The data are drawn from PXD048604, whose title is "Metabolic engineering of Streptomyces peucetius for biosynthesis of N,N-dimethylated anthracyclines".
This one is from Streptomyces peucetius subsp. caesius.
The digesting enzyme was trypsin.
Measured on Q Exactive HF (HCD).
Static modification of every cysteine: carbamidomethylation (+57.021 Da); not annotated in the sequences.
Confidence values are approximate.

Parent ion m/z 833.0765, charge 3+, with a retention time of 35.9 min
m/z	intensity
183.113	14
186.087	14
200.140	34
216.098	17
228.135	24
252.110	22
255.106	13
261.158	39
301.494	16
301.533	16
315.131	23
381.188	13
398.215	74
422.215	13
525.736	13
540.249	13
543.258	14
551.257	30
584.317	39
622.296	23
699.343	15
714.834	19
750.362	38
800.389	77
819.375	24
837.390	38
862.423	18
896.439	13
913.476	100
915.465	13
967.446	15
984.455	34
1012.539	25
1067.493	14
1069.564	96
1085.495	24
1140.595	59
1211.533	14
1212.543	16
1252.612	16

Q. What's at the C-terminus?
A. Lysine [K].

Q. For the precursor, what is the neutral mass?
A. Mass (neutral) 2496.208 Da, computed as (m/z − 1.00728) × 3.

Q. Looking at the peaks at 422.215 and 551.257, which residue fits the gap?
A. The gap equals 129.042 and corresponds to glutamate (E), which has a residue mass of 129.043.

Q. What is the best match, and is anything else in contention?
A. NLGHEAQSFTGSQAGVITDSVHNK
Confidence in the match: 99%
Alternative assignments: none found

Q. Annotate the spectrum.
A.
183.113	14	n/a
186.087	14	n/a
200.140	34	a2
216.098	17	int. QS
228.135	24	b2
252.110	22	int. HN
255.106	13	n/a
261.158	39	y2
301.494	16	n/a
301.533	16	n/a
315.131	23	n/a
381.188	13	y3-NH3
398.215	74	y3
422.215	13	b4
525.736	13	n/a
540.249	13	n/a
543.258	14	b10^2
551.257	30	b5
584.317	39	y5
622.296	23	b6
699.343	15	y6
714.834	19	b14^2
750.362	38	b7
800.389	77	y7
819.375	24	b8-H2O
837.390	38	b8
862.423	18	n/a
896.439	13	y8-NH3
913.476	100	y8
915.465	13	n/a
967.446	15	n/a
984.455	34	b9
1012.539	25	y9
1067.493	14	b10-H2O
1069.564	96	y10
1085.495	24	b10
1140.595	59	y11
1211.533	14	n/a
1212.543	16	n/a
1252.612	16	n/a